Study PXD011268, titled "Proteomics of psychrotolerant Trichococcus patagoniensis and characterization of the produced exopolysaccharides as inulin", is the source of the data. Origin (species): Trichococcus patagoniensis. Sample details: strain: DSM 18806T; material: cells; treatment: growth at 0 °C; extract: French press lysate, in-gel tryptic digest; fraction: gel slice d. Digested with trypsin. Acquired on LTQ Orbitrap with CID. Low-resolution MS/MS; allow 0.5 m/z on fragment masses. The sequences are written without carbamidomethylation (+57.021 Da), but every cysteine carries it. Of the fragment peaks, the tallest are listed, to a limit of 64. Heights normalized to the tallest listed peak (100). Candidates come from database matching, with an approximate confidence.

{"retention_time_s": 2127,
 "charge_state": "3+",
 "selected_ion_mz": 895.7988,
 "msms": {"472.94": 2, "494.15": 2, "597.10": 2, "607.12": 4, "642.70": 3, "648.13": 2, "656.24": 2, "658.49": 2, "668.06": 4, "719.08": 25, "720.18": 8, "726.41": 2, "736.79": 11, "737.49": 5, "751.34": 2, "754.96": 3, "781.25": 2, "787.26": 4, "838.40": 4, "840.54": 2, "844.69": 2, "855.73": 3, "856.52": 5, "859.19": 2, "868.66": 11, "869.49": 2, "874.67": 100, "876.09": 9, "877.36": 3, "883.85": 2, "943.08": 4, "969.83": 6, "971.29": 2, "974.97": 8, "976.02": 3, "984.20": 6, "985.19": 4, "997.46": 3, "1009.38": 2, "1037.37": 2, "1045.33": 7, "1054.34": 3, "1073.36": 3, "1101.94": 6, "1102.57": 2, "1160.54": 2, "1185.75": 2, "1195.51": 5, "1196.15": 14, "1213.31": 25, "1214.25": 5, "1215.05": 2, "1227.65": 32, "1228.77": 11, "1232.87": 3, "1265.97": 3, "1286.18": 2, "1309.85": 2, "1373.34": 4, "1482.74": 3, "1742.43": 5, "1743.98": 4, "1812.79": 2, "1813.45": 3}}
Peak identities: y6 = 719.08, y8 +SH = 943.08, y11 +TIE = 1286.18, y12 +S = 1373.34, y13^2 +V = 736.79, y15^2 +TD = 844.69, y18^2 +SEL = 1009.38, b5 = 597.10, b6 +A = 668.06, b9 +SEL = 997.46, b11 +TD = 1213.31, b11^2 = 607.12, b22^2 = 1227.65, b11-NH3 = 1196.15, y6 13C = 720.18, b11 13C = 1214.25
Possible sequences:
1. VLDRLASELTDVSTIESHPKM[Oxidation]DGR (prob. 99%)
Mods: oxidation on M21 | Formula: C112H189N33O41S | Theoretical neutral mass: 2684.3439 Da | Precursor mass error: +11.4 ppm | Intensity explained: 35% | Cleavages seen: 9 of 23 | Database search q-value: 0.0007 | From protein: Translation initiation factor IF-3 (infC, A0A2T5IQY1) | Taxon: Trichococcus patagoniensis | Measured neutral mass: 2684.375 Da